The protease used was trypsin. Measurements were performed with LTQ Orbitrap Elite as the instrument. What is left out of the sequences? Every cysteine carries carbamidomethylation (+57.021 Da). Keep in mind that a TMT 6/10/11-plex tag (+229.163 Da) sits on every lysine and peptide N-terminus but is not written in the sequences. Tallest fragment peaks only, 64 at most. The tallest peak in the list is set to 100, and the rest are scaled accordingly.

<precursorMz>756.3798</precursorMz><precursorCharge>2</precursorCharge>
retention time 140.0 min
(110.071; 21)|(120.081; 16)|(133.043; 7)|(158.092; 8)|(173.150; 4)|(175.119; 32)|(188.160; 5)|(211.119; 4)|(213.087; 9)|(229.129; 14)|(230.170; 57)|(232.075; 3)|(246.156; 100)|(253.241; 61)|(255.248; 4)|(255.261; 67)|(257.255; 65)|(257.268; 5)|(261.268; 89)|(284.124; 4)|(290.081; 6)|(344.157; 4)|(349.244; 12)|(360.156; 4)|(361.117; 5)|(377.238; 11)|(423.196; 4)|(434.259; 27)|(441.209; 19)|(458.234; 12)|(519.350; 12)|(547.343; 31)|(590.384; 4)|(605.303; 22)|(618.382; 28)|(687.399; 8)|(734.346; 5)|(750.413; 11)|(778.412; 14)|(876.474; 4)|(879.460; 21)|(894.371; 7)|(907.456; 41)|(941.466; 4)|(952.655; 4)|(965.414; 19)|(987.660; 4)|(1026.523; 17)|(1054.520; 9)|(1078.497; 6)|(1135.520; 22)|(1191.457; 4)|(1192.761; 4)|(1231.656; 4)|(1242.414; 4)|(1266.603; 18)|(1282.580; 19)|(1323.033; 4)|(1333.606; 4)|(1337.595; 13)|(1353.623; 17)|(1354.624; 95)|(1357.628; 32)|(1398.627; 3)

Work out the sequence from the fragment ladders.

The precursor at m/z 756.3798 with charge 2+ has a neutral mass of 1510.745 Da.

y series, read from the C-terminus, beginning at water plus a proton (19.018):
y1 175.119: +156.101 = R
y2 246.156: +71.037 = A
y4 458.234: +212.078 = maybe D + P; order not shown
y5 605.303: +147.069 = F
y6 734.346: +129.043 = E
y7 894.371: +160.025 = C(+57.02)
y8 965.414: +71.043 = A
y9 1078.497: +113.083 = L/I
y10 1135.520: +57.023 = G
Subtracting the last y ion from MH+: 376.23 = F with the terminal +229.16

b ladder, starting at 1.007 for a proton, read from the N-terminus:
b1 377.238: +376.231 = F with the terminal +229.16
b2 434.259: +57.021 = G
b3 547.343: +113.084 = L/I
b4 618.382: +71.039 = A
b5 778.412: +160.030 = C(+57.02)
b6 907.456: +129.044 = E
b7 1054.520: +147.064 = F
b9 1266.603: +212.083 = maybe D + P; order not shown
Interval from the last b ion to the full peptide (MH+ less H2O): 227.14 = maybe A + R, or L/I + N, or Q + V; order not shown

Result: FGLACEF{212.083}AR, incomplete where a mass is shown. I and L are not distinguished.

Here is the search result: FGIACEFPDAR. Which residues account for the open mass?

PD accounts for the 212.083 gap (calc. 212.080).
The peptide's calculated mass is 1510.744 Da.

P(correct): 0.99
Matched peaks: 175.119: y1 | 246.156: y2 | 458.234: y4 | 605.303: y5 | 734.346: y6 | 894.371: y7 | 965.414: y8 | 1078.497: y9 | 1135.520: y10 | 377.238: b1 | 434.259: b2 | 547.343: b3 | 618.382: b4 | 778.412: b5 | 907.456: b6 | 1054.520: b7 | 1266.603: b9 | 158.092: y1-NH3 | 229.129: y2-NH3 | 344.157: y3-NH3 | 441.209: y4-NH3 | 349.244: a1 | 519.350: a3 | 590.384: a4 | 750.413: a5 | 879.460: a6 | 1026.523: a7 | 213.087: internal PD | 232.075: internal AC | 284.124: internal PDA | 290.081: internal CE | 360.156: internal FPD | 361.117: internal ACE | 120.081: F immonium | 133.043: C(cam) immonium | 230.170: whole tag